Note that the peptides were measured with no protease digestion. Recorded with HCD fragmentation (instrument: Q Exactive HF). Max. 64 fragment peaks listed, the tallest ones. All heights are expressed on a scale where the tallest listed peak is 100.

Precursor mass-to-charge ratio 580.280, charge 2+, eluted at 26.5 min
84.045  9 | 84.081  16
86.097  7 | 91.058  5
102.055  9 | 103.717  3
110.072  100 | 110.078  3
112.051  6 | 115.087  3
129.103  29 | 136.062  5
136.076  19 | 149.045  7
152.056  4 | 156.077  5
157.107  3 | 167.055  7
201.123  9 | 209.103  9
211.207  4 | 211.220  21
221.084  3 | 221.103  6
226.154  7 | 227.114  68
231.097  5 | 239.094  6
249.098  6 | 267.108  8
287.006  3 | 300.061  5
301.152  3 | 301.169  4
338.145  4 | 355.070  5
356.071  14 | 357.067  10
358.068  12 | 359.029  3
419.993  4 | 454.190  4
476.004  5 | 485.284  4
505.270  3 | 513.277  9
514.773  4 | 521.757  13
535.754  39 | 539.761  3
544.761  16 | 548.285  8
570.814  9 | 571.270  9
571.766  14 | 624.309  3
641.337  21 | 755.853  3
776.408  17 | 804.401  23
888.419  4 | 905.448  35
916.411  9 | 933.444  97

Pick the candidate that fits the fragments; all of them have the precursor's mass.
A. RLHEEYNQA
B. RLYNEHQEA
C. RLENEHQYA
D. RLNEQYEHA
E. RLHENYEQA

Choice D (RLNEQYEHA). In terms of matched b and y ions, the counts are 1 for A, 1 for B, 2 for C, 6 for D and 1 for E.

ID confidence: very high
Interpreted peaks:
84.045 imm. E-18
86.097 imm. L/I
102.055 imm. E
110.072 imm. H
136.076 imm. Y
209.103 y2-18
227.114 y2
249.098 EH-18 internal
267.108 EH internal
338.145 y3-18
485.284 a4
513.277 b4
535.754 b8(2+)
571.270 prec-18(2+)
571.766 prec-17(2+)
624.309 b5-17
641.337 b5
776.408 a6
804.401 b6
905.448 a7
916.411 b7-17
933.444 b7